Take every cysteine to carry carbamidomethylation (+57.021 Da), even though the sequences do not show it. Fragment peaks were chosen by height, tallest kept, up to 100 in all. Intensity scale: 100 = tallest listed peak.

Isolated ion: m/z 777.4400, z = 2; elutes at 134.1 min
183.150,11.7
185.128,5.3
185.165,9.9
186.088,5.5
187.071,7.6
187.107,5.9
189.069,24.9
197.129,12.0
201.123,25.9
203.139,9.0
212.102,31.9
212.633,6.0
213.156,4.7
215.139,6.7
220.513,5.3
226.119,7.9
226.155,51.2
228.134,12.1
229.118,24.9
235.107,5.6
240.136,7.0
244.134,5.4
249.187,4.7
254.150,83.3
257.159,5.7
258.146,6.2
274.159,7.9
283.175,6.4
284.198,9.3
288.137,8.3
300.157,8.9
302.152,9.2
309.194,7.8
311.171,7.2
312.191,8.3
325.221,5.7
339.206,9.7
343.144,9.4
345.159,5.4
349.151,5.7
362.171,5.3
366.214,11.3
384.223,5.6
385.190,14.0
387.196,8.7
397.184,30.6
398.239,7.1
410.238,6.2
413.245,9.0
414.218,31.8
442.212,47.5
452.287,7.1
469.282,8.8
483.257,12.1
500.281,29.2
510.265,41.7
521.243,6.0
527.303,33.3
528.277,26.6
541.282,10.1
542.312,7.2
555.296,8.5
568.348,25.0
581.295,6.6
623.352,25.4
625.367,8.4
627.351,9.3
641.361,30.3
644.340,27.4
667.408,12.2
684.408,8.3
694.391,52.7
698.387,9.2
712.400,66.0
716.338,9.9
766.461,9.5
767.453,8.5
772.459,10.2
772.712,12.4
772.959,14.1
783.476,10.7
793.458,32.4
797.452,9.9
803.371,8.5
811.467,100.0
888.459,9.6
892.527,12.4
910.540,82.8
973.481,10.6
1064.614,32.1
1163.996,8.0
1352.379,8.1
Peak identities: 203.139: y2 +IA, 644.340: y7, 528.277: b7, 641.361: b8 +L, 712.400: b9 +A, 811.467: b10 +V, 910.540: b11 +V, 1064.614: b13 +PG, 185.128: y2-H2O, 226.119: b3-H2O, 397.184: b6-H2O, 510.265: b7-H2O, 623.352: b8-H2O, 694.391: b9-H2O, 793.458: b10-H2O, 892.527: b11-H2O, 500.281: a7, 684.408: a9, 783.476: a10, 228.134: internal-GGI, 254.150: internal-VPG, 284.198: internal-GIL, 288.137: internal-GVM, 302.152: internal-MGI, 345.159: internal-GVMG, 385.190: internal-PGVM, 442.212: internal-PGVMG, 555.296: internal-PGVMGI
ID: SGVGGGILAVVPGVMGIA
Match probability: 90%
Alternative assignments: none in contention
Theoretical neutral mass: 1552.8647 Da; Precursor mass error: +0.5 ppm; Matched intensity: 54%; Observed mass: 1552.865 Da; Termini: one end was not made by the enzyme; Order taken from the database: S1-I7, P12-G13, V14-G16, I17-A18

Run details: Sample details: organism: Escherichia coli prey with Bdellovibrio bacteriovorus predator; strain: B. bacteriovorus HD100 Δbd0875 on E. coli S17-1; material: empty bdelloplasts enriched by Percoll gradient; genotype: predator deletion of bd0875 (MIDAS adhesin). Cleaved with trypsin. MS/MS on Q Exactive, fragmentation by HCD.